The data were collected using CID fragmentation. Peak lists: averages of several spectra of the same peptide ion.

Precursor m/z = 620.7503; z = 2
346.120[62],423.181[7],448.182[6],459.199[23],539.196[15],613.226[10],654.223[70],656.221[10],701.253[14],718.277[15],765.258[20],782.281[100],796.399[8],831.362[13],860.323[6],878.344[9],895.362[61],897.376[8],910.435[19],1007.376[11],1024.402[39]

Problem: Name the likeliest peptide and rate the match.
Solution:
#1 SEELQDC(+57.02)M(+15.99)GR 0.99

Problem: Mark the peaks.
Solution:
ion	m/z
b3	346.12
y7^2	448.18
b4	459.20
y4	539.20
y5	654.22
y6-CH4SO	718.28
y6-NH3	765.26
y6	782.28
y7-CH4SO	831.36
y7-NH3	878.34
y7	895.36
y8-NH3	1007.38
y8	1024.40